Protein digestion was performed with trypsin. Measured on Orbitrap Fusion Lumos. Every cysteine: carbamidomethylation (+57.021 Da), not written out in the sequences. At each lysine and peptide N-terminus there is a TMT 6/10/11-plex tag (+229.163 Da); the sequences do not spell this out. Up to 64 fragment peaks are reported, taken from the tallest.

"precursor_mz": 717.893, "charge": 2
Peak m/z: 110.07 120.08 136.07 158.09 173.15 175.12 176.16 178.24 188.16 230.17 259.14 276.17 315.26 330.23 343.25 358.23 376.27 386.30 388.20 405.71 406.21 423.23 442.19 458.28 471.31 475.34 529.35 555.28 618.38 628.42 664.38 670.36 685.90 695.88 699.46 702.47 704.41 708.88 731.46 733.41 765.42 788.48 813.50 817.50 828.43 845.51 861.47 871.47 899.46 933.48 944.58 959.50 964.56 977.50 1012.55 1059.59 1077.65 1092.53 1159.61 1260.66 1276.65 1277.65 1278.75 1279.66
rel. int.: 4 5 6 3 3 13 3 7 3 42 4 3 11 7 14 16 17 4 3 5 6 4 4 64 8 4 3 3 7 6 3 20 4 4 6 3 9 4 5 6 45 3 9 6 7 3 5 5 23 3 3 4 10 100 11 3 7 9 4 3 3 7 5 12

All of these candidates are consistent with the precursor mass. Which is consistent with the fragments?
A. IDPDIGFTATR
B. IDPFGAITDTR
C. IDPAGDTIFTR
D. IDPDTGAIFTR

The answer is D. Matches among the b and y ions: 10 for A, 8 for B, 11 for C and 15 for D.

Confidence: firm
Assigned peaks:
ion	m/z
Imm-F	120.08
y1-NH3	158.09
y1	175.12
whole tag	230.17
y2-NH3	259.14
y2	276.17
a1	315.26
b1	343.25
y3-NH3	406.21
y3	423.23
internal PDTGA	442.19
b2	458.28
y6	664.38
b4	670.36
precursor-H2O 2+	708.88
y7	765.42
b6	828.43
a7	871.47
b7	899.46
y9-H2O	959.50
y9	977.50
b8	1012.55
y10	1092.53
b9	1159.61
b10	1260.66